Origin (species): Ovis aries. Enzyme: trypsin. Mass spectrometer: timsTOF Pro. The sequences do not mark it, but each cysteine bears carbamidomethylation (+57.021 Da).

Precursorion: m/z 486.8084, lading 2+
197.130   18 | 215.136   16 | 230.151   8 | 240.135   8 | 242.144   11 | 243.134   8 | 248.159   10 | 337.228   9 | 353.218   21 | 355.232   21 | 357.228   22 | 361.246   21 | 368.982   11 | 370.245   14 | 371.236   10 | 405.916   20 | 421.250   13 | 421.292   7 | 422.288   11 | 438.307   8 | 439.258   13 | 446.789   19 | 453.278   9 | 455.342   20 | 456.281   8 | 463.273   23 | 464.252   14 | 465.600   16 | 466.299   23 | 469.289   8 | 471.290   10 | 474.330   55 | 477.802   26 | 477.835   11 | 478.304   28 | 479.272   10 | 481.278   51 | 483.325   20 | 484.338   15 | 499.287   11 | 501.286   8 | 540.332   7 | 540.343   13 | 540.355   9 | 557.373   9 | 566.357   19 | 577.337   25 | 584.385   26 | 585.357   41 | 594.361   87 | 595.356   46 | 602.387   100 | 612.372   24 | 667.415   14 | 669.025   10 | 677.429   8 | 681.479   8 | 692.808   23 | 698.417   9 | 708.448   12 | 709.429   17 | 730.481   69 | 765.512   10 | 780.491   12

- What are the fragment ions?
  248.159 y2, 361.246 y3, 474.330 y4, 602.387 y5, 730.481 y6, 422.288 y7^2, 243.134 b2, 371.236 b3, 499.287 b4, 612.372 b5, 230.151 y2-H2O, 584.385 y5-H2O, 585.357 y5-NH3, 357.228 y6-NH3^2, 353.218 b3-H2O, 481.278 b4-H2O, 594.361 b5-H2O, 595.356 b5-NH3, 215.136 a2, 471.290 a4, 477.802 prec-H2O^2, 355.232 internal-QLI, 370.245 internal-LKQ, 456.281 internal-QLIT, 478.304 prec-H2O^2 13C

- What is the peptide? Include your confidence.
  ELKQLITK - high

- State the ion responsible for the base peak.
  The identity of the m/z 602.387 peak is y5: the last 5 residues (QLITK), charge 1+.

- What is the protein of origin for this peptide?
  Protein S100 (JEQ12_000892, A0A836D6Y9), residues 32 to 39.